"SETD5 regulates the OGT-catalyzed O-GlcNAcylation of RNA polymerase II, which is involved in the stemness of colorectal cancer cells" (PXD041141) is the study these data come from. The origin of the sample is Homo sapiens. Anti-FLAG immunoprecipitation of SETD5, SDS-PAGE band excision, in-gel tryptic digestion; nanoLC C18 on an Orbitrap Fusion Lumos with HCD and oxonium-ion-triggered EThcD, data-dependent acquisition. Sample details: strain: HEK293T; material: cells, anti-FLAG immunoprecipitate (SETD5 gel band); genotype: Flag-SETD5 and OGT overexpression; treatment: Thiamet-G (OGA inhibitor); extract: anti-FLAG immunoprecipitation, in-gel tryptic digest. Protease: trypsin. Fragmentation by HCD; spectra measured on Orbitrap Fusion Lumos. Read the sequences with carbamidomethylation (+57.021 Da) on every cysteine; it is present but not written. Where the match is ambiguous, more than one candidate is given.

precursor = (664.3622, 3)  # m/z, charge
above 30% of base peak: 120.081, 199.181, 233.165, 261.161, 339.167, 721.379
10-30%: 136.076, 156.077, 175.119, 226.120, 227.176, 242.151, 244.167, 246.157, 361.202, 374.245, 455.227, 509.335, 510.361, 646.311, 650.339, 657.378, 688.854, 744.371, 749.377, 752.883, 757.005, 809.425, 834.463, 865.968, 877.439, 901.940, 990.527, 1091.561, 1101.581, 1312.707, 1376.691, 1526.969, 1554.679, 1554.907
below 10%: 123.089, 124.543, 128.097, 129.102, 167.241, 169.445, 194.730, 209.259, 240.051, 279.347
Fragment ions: 120.08 is F immonium, 129.10 is y1-H2O, 199.18 is int. LI-CO, 227.18 is int. LI, 233.17 is a2, 242.15 is int. LQ, 244.17 is y2, 261.16 is b2, 374.25 is b3, 650.34 is y5, 657.38 is y6-CH4SO, 688.85 is y12^2, 721.38 is y6, 744.37 is y13-NH3^2, 752.88 is y13^2, 809.43 is y14^2, 834.46 is y7, 865.97 is y15^2, 1091.56 is y9, 1312.71 is y12-CH4SO, 1376.69 is y12
Best hit: FLILQGEVEQIAMM[Oxidation]KPK
Estimated confidence: leaning, 70%
Lower-ranked matches: FLILQGEVEQIAM[Oxidation]MKPK, doubtful, 30%
Same sequence; the site is what is uncertain.
Taxon: Homo sapiens | Observed mass: 1990.065 Da